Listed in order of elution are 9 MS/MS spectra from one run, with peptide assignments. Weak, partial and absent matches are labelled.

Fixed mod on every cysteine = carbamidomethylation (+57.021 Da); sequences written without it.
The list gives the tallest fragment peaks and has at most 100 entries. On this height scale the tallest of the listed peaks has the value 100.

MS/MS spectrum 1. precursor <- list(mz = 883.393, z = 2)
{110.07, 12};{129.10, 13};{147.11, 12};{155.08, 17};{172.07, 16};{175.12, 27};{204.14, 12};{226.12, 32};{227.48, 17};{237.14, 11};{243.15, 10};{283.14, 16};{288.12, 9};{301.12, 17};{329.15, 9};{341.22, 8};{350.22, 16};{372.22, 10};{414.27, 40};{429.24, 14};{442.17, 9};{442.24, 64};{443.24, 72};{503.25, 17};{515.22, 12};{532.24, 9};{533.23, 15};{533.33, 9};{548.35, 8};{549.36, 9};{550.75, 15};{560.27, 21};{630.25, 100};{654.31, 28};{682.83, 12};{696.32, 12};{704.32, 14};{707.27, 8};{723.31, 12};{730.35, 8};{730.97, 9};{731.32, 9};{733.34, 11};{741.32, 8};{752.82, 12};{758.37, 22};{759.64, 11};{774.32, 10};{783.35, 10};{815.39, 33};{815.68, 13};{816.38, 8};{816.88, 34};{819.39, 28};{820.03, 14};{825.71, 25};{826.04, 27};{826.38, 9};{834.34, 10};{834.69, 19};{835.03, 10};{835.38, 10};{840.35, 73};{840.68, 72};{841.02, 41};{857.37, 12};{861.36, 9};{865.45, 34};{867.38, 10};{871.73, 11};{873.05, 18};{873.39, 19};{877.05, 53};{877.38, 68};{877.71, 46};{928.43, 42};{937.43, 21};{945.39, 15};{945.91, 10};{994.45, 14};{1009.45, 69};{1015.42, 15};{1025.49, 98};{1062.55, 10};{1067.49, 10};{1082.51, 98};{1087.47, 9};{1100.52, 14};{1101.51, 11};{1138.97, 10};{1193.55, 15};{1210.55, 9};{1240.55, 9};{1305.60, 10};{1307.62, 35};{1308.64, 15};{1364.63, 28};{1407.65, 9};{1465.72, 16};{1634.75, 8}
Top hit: NGETGPQGPP(ox)GPTGPSGDK, fairly high
Backbone bonds with an ion: 14 of 18
Assigned peaks: 129.10 is y1-H2O, 147.11 is y1, 172.07 is b2, 283.14 is int(GPQ), 288.12 is int(GET), 301.12 is b3, 503.25 is y5, 560.27 is y6, 654.31 is y14²⁺, 682.83 is y15²⁺, 723.31 is b8-H2O, 733.34 is y16²⁺, 741.32 is b8, 758.37 is y8, 815.39 is y9, 826.38 is y18²⁺, 928.43 is y10, 1025.49 is y11, 1082.51 is y12, 1087.47 is b12-H2O, 1193.55 is y13-NH3, 1210.55 is y13, 1307.62 is y14, 1364.63 is y15, 1465.72 is y16, 1634.75 is y18-NH3

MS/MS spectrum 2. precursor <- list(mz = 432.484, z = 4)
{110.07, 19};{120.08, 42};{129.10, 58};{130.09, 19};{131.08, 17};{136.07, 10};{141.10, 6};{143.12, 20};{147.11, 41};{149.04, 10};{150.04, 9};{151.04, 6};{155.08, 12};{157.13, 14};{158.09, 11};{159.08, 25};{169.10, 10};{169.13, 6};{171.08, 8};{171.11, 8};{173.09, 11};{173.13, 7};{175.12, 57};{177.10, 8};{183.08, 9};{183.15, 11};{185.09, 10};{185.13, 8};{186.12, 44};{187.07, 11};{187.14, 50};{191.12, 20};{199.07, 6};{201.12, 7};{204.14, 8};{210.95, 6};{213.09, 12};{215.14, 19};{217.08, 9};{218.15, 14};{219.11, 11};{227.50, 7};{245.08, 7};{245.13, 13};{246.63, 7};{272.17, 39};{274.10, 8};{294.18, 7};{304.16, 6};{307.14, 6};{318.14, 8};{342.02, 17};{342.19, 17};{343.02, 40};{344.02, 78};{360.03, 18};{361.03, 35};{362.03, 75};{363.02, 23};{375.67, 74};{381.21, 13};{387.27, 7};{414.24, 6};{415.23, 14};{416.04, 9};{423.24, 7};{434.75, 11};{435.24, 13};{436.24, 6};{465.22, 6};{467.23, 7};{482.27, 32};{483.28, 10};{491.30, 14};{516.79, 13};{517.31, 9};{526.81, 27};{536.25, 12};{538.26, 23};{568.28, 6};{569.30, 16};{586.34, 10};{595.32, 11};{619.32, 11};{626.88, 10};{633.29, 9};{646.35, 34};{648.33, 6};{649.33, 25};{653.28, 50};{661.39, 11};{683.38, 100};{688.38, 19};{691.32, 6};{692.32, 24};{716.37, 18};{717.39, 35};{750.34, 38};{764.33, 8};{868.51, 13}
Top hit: ASADESLALGKPGKEPR at M+1, high
Backbone bonds with an ion: 9 of 16
Assigned peaks: 131.08 is a2, 158.09 is y1-NH3, 159.08 is b2, 175.12 is y1, 272.17 is y2, 342.19 is y6²⁺, 434.75 is y8²⁺, 491.30 is y9²⁺, 526.81 is y10²⁺, 569.30 is y5-NH3, 586.34 is y5, 626.88 is y12²⁺, 683.38 is y6, 868.51 is y8

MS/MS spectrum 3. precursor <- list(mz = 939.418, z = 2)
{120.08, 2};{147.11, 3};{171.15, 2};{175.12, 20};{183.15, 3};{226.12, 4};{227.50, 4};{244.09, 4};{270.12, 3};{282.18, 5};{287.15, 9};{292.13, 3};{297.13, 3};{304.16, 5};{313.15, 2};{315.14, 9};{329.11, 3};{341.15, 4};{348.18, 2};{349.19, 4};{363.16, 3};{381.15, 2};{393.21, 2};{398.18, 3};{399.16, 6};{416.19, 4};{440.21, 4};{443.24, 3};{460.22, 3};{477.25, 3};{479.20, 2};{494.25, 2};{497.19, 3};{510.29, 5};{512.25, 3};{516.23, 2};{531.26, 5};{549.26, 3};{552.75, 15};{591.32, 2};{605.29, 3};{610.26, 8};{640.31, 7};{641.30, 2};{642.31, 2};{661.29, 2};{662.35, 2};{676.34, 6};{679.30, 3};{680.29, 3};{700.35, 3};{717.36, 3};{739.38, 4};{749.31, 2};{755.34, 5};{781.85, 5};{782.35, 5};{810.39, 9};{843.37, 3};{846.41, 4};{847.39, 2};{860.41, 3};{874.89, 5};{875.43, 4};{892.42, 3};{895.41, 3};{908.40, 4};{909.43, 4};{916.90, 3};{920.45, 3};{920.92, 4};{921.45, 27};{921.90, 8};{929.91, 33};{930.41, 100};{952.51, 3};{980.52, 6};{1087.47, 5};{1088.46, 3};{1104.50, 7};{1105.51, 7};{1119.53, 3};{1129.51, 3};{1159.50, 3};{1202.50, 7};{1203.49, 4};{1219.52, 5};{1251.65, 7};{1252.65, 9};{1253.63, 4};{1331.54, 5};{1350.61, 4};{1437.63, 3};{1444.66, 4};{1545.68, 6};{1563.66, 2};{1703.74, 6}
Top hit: QWTLEDEEEQERER at M+1, high
Backbone bonds with an ion: 9 of 13
Assigned peaks: 175.12 is y1, 287.15 is a2, 297.13 is b2-H2O, 304.16 is y2, 315.14 is b2, 398.18 is b3-H2O, 399.16 is b3-NH3, 416.19 is b3, 443.24 is y3-NH3, 512.25 is b4-NH3, 552.75 is y8²⁺, 610.26 is y9²⁺, 640.31 is b5-H2O, 641.30 is b5-NH3, 717.36 is y5, 755.34 is b6-H2O, 781.85 is y12²⁺, 782.35 is y12²⁺ M+1, 846.41 is y6, 874.89 is y13²⁺, 929.91 is precursor-H2O²⁺, 930.41 is precursor-NH3²⁺, 1087.47 is y8-NH3, 1104.50 is y8, 1105.51 is y8 M+1, 1202.50 is y9-NH3, 1219.52 is y9, 1331.54 is y10-NH3, 1545.68 is y12-NH3

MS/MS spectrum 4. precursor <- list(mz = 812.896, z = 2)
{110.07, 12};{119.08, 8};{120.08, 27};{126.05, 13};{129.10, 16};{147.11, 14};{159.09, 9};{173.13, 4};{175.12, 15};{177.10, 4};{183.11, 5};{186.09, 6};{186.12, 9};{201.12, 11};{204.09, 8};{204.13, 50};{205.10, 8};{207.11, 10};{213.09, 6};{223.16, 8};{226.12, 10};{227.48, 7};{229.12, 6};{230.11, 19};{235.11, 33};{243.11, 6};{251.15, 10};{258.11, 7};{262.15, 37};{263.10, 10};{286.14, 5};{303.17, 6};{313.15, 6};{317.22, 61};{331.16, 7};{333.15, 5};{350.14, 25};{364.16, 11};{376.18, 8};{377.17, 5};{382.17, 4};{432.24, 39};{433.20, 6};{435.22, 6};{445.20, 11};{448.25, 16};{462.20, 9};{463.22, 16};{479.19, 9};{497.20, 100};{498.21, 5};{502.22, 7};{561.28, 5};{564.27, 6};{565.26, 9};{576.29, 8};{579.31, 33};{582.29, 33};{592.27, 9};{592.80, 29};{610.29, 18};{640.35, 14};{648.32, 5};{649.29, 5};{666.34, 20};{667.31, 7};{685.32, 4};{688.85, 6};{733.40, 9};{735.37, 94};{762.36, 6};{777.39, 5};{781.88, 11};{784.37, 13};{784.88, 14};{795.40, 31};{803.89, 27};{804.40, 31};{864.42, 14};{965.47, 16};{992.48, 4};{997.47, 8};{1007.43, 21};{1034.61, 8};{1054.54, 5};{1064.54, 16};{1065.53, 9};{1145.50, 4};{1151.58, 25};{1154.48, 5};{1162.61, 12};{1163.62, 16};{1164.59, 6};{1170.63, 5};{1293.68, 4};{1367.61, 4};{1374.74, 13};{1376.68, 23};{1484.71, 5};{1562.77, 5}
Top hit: GFQEVVTPNIYN(deam)SR, fairly high
Backbone bonds with an ion: 7 of 13
Assigned peaks: 120.08 is imm(F), 175.12 is y1, 177.10 is a2, 205.10 is b2, 262.15 is y2, 462.20 is b4, 803.89 is precursor-H2O²⁺, 804.40 is precursor-NH3²⁺, 864.42 is y7, 965.47 is y8, 1064.54 is y9

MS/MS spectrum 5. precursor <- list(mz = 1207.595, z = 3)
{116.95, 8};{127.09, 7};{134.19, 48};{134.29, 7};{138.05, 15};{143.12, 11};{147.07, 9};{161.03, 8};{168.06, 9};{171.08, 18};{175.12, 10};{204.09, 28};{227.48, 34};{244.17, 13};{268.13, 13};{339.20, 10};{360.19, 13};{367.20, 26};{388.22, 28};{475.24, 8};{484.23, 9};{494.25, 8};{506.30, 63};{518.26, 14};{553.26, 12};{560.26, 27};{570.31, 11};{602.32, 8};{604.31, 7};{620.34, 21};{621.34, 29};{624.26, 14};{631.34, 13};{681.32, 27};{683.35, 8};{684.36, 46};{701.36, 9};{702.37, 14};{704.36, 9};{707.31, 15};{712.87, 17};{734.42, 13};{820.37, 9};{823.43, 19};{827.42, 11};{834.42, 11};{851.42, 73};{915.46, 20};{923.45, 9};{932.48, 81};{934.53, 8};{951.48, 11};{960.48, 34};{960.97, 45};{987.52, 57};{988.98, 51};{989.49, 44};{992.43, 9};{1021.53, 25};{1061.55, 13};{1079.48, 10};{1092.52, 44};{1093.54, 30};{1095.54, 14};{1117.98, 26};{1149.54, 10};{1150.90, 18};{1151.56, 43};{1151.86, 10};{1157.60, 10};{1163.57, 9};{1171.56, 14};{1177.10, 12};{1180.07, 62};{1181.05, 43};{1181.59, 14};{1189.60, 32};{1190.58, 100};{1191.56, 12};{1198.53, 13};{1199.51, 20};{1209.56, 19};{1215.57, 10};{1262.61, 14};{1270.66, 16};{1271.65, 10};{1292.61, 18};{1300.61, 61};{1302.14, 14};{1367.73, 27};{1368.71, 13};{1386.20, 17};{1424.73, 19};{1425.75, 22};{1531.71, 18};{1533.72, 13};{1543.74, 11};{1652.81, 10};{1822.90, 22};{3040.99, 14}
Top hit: no peptide assigned

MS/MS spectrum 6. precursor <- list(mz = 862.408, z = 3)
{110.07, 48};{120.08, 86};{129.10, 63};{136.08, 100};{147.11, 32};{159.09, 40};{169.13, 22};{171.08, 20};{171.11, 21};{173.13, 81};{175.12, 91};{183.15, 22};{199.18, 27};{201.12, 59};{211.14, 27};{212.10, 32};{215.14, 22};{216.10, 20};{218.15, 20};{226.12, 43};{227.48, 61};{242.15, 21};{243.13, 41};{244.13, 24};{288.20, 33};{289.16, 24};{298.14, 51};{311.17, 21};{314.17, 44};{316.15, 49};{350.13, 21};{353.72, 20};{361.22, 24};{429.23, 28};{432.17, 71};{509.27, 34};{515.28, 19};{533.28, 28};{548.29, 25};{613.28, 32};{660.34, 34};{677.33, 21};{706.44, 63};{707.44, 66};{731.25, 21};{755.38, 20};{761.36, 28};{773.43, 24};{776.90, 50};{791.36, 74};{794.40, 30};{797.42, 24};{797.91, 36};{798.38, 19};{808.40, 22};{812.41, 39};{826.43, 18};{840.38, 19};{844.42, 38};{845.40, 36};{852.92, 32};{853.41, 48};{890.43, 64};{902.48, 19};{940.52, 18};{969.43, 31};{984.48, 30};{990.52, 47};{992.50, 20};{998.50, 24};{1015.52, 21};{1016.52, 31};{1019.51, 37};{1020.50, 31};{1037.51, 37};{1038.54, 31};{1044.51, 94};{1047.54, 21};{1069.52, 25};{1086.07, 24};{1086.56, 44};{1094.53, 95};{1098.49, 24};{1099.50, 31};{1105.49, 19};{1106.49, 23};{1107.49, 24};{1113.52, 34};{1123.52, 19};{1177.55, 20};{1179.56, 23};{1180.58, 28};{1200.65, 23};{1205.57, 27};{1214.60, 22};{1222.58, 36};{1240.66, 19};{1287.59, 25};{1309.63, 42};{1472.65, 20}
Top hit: TVDKAPEAWDYSQGFVNEEMIR, high
Backbone bonds with an ion: 16 of 21
Assigned peaks: 120.08 is imm(F), 136.08 is imm(Y), 159.09 is imm(W), 173.13 is a2, 175.12 is y1, 201.12 is b2, 288.20 is y2, 298.14 is b3-H2O, 316.15 is b3, 515.28 is b5, 548.29 is y4, 677.33 is y5, 791.36 is y6, 794.40 is b8-H2O, 812.41 is b8, 890.43 is y7, 998.50 is b9, 1019.51 is y8-H2O, 1020.50 is y8-NH3, 1037.51 is y8, 1094.53 is y9, 1113.52 is b10, 1205.57 is y10-NH3, 1222.58 is y10, 1309.63 is y11

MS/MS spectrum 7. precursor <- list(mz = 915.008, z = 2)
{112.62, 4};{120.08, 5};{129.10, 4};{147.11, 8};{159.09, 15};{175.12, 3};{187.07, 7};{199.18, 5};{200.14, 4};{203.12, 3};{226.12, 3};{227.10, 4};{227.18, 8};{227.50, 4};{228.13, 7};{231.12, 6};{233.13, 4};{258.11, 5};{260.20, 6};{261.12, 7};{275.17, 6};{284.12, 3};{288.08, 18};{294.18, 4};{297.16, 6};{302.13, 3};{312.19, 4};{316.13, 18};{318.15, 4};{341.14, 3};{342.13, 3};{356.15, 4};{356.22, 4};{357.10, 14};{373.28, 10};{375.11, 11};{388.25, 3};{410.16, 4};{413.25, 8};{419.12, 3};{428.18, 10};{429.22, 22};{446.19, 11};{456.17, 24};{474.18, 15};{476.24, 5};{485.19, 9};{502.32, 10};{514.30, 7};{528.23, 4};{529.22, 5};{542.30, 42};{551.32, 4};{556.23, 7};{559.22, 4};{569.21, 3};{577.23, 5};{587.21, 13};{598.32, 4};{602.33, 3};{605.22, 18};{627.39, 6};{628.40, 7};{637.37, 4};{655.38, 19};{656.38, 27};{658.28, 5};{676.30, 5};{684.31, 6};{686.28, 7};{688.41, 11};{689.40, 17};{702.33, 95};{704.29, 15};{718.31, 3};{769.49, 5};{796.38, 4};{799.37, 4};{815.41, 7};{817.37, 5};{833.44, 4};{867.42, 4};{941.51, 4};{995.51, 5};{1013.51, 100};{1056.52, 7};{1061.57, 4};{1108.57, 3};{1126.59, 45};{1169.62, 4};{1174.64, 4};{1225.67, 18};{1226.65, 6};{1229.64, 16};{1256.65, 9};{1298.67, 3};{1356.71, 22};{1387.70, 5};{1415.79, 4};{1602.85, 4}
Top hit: NLSVLQLN(deam)ITNTQEIK, very low
Assigned peaks: 129.10 is y1-H2O, 147.11 is y1, 200.14 is a2, 228.13 is b2, 260.20 is y2, 297.16 is b3-H2O, 627.39 is a6, 637.37 is b6-H2O, 655.38 is b6, 833.44 is y7, 1174.64 is y10, 1415.79 is y12

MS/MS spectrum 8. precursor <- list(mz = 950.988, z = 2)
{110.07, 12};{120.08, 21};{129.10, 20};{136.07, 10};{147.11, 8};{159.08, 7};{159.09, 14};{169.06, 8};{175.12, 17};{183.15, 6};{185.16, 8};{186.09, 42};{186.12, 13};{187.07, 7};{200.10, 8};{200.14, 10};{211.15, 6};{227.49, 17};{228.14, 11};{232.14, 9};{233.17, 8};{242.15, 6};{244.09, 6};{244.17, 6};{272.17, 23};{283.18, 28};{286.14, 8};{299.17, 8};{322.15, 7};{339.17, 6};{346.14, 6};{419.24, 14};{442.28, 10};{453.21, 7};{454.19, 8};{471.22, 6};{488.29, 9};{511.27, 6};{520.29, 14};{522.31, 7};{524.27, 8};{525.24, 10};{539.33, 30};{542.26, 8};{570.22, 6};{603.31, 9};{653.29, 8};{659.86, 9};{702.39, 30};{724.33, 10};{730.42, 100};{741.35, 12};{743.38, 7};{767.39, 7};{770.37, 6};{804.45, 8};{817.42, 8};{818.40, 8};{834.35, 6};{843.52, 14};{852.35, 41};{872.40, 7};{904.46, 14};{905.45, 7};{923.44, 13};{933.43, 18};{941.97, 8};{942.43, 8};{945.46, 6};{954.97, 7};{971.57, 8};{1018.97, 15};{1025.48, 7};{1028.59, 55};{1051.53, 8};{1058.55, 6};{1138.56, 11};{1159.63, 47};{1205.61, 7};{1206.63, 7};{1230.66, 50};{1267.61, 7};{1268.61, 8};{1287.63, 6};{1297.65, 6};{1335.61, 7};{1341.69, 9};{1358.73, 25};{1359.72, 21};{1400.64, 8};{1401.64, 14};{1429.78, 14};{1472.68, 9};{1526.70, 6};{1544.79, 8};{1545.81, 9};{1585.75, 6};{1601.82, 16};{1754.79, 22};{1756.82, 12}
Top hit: ANIGDAQAMGQIPITFPR at M+1, high
Backbone bonds with an ion: 16 of 17
Assigned peaks: 120.08 is imm(F), 159.08 is int(DA-CO), 169.06 is b2-NH3, 175.12 is y1, 183.15 is int(IP-CO), 186.09 is b2, 187.07 is int(DA), 200.10 is int(AQ), 200.14 is int(NI-CO), 211.15 is int(IP), 228.14 is int(NI), 242.15 is int(QI), 244.09 is int(GDA), 272.17 is y2, 286.14 is int(IGD), 299.17 is b3, 339.17 is b4-NH3, 419.24 is y3, 453.21 is b5-H2O, 454.19 is b5-NH3, 471.22 is b5, 520.29 is y4, 525.24 is b6-NH3, 542.26 is b6, 653.29 is b7-NH3, 724.33 is b8-NH3, 730.42 is y6, 741.35 is b8, 843.52 is y7, 872.40 is b9, 941.97 is precursor-NH3²⁺, 971.57 is y8, 1028.59 is y9, 1159.63 is y10, 1230.66 is y11, 1267.61 is b13, 1268.61 is b13 M+1, 1341.69 is y12-NH3, 1358.73 is y12, 1429.78 is y13, 1544.79 is y14, 1545.81 is y14 M+1, 1601.82 is y15

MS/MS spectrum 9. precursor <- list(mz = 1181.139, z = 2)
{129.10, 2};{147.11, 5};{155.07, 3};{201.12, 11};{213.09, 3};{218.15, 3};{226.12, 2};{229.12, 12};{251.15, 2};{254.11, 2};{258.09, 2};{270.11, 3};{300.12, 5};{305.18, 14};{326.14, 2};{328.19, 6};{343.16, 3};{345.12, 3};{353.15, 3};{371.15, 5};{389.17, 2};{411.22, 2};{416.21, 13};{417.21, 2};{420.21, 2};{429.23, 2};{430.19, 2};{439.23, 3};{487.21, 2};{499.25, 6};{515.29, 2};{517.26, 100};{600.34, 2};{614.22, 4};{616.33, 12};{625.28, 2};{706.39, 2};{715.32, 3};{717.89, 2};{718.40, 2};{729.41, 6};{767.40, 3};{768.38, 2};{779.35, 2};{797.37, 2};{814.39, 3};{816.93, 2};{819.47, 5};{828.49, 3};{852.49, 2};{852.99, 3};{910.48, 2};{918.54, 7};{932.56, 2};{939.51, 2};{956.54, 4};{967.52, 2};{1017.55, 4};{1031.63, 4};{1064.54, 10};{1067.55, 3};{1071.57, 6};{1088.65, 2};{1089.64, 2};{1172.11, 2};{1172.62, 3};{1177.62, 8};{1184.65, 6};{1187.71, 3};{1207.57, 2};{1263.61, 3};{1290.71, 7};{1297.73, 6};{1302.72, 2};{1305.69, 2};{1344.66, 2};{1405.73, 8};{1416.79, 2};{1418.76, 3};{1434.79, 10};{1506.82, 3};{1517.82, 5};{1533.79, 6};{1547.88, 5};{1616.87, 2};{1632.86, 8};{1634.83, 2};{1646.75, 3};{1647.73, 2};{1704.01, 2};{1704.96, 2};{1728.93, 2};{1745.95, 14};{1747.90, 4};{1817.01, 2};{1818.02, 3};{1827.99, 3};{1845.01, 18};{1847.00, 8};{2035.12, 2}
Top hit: DIVTNN(deam)GVIHLIDQVLVPDSAK, medium; or DIVTN(deam)NGVIHLIDQVLVPDSAK, very low
The site of the modification is ambiguous.
Assigned peaks, taking the likeliest candidate: 129.10 is y1-H2O, 147.11 is y1, 201.12 is a2, 213.09 is int(PD), 218.15 is y2, 229.12 is b2, 251.15 is int(IH), 300.12 is int(PDS), 305.18 is y3, 328.19 is b3, 343.16 is int(DQV), 371.15 is int(PDSA), 411.22 is b4-H2O, 420.21 is y4, 429.23 is b4, 499.25 is y5-H2O, 517.26 is y5, 616.33 is y6, 715.32 is b7, 717.89 is y13²⁺, 729.41 is y7, 767.40 is b14²⁺, 797.37 is b8-NH3, 814.39 is b8, 816.93 is b15²⁺, 828.49 is y8, 852.49 is y16²⁺, 852.99 is y16²⁺ M+1, 939.51 is y9-NH3, 956.54 is y9, 1017.55 is y19²⁺, 1064.54 is b10, 1071.57 is y10, 1172.62 is precursor-NH3²⁺, 1177.62 is b11, 1184.65 is y11, 1290.71 is b12, 1297.73 is y12, 1405.73 is b13, 1416.79 is y13-H2O, 1434.79 is y13, 1533.79 is b14, 1547.88 is y14, 1632.86 is b15, 1728.93 is b16-NH3, 1745.95 is b16, 1817.01 is a17, 1818.02 is a17 M+1, 1827.99 is b17-NH3, 1845.01 is b17

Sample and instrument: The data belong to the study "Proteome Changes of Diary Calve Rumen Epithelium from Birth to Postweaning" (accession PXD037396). Organism of origin: Bos taurus. The sample: strain: Holstein; material: rumen epithelium. enzyme=trypsin. MS2 spectra: HCD, acquired on Q Exactive HF.